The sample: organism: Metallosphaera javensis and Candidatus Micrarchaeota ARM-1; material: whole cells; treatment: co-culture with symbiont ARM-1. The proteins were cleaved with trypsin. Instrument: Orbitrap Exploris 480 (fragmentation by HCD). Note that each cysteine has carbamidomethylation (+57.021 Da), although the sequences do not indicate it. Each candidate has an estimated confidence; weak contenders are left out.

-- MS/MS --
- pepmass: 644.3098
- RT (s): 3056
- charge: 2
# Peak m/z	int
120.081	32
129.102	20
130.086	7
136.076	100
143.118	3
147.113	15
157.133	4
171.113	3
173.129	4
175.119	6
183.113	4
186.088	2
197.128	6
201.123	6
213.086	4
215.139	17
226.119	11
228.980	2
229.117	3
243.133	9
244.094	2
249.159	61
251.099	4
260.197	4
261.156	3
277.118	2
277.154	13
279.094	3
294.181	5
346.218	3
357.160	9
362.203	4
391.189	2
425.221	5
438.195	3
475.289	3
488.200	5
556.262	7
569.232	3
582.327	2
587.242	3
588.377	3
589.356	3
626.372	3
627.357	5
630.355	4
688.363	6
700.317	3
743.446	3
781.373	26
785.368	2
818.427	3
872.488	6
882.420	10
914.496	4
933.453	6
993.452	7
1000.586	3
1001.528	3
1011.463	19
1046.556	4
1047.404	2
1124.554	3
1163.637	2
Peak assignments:
- y_1 +K, 147.113
- y_2 +F, 294.181
- y_3 +M, 425.221
- y_4 +M, 556.262
- y_6 +PQ, 781.373
- y_6²⁺, 391.189
- y_7 +T, 882.420
- y_8 +E, 1011.463
- y_9 +I, 1124.554
- b_2 +YI, 277.154
- y_1-H2O, 129.102
- y_1-NH3, 130.086
- y_8-H2O, 993.452
- a_2, 249.159
- internal IE-CO, 215.139
- internal PQ, 226.119
- internal IE, 243.133
- internal PQM, 357.160
- internal PQMM, 488.200
- imm. F, 120.081
- imm. Y, 136.076
Leading candidate: YIETPQMMFK (99%)
Mods: none | Error: +0.9 ppm | Explained intensity: 72% | Bond coverage: 8 of 9 | Neutral mass: 1286.605 Da